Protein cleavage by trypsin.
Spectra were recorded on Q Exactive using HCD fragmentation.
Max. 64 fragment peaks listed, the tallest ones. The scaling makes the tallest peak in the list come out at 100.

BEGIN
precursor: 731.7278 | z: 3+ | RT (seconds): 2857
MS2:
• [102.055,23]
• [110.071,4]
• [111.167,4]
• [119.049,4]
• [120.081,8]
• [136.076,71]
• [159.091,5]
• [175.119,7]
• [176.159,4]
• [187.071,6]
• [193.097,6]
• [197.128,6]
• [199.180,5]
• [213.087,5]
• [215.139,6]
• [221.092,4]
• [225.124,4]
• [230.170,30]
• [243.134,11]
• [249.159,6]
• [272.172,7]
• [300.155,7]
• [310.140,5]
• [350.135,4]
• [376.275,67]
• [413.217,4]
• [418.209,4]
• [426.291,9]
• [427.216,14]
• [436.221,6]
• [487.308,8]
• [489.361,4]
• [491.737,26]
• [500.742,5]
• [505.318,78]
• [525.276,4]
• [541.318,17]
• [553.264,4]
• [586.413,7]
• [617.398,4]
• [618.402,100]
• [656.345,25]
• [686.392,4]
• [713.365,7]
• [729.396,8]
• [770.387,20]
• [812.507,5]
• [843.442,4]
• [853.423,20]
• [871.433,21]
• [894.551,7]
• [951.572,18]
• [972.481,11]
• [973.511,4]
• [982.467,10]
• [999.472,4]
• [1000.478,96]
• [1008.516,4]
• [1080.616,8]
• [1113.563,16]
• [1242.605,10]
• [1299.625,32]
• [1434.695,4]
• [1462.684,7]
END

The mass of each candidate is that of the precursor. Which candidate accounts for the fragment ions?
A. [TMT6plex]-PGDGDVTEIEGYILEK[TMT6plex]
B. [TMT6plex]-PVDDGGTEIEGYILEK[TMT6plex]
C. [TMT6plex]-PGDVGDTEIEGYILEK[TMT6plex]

[TMT6plex]-PVDDGGTEIEGYILEK[TMT6plex], candidate B. b and y ions that find a matching peak: 13 for A, 17 for B and 13 for C.

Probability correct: 0.99
Annotated peaks: 618.402 is y3, 1000.478 is b8, 505.318 is y2, 136.076 is immonium Y, 376.275 is y1, 1299.625 is b11, 230.170 is cleaved tag, 656.345 is b4, 102.055 is immonium E, 871.433 is b7, 853.423 is b7-H2O, 770.387 is b6, 951.572 is y6, 541.318 is b3, 1113.563 is b9, 243.134 is int. EI, 972.481 is a8, 1242.605 is b10, 982.467 is b8-H2O, 426.291 is b2, 1080.616 is y7, 487.308 is y2-H2O, 713.365 is b5, 300.155 is int. IEG, 894.551 is y5, 1462.684 is b12, 215.139 is int. EI-CO, 187.071 is int. EG, 193.097 is int. GY-CO, 843.442 is a7, 1434.695 is a12, 350.135 is int. EGY, 225.124 is int. EI-H2O, 221.092 is int. GY